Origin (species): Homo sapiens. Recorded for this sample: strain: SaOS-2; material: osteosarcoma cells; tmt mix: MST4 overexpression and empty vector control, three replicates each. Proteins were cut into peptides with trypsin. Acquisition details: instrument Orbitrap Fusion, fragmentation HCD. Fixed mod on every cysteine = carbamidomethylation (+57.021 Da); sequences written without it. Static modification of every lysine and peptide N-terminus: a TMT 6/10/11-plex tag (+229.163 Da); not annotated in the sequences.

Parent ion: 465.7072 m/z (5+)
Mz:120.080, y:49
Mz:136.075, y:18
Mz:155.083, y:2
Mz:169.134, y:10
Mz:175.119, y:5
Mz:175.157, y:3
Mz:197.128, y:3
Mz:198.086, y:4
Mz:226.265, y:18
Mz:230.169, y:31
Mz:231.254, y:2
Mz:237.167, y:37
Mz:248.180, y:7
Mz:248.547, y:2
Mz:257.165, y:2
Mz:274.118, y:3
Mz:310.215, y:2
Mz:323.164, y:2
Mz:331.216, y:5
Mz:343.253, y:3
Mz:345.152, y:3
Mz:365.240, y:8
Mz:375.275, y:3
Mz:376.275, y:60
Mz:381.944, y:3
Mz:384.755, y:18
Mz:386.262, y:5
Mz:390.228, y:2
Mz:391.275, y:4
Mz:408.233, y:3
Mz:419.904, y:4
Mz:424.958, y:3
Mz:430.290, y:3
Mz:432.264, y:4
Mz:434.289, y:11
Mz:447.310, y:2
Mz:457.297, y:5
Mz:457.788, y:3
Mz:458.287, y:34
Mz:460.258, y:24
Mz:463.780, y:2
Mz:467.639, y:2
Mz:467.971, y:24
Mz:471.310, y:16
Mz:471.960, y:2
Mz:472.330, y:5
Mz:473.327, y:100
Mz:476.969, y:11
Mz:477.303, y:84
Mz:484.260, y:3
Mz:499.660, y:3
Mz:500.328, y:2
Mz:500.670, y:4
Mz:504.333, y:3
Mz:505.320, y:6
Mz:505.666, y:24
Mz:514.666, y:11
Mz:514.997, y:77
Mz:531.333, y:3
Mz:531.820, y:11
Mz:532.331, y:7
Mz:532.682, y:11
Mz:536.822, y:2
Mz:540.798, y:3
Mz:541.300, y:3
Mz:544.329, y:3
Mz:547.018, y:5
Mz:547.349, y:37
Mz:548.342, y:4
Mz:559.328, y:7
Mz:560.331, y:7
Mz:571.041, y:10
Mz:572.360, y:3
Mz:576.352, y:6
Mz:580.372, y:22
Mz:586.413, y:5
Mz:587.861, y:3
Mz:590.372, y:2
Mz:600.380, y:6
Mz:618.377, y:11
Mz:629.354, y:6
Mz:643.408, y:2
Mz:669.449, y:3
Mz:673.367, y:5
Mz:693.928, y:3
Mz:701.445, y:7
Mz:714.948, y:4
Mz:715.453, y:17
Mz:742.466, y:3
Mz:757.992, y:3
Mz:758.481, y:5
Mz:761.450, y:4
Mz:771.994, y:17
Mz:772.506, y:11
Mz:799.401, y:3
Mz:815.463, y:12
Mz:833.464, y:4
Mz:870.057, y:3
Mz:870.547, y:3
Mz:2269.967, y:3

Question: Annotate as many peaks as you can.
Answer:
ion	m/z
y1 +K	376.28
y2 +P	473.33
y2++	237.17
y3 +I	586.41
b4+++	391.28
b5+++ +E	434.29
b6++ +E	715.45
b6+++	477.30
b7++ +L	771.99
b7+++	515.00
b8+++ +P	547.35
b9++ +V	870.06
b9+++	580.37
int PV-CO	169.13
int PV	197.13
intact tag	230.17

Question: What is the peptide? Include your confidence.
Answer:
* KLNKEELPVIPK (0.98)

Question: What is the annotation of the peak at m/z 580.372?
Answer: The peak at m/z 580.372 comes from b9+++, that is, the first 9 residues (KLNKEELPV), charge 3+.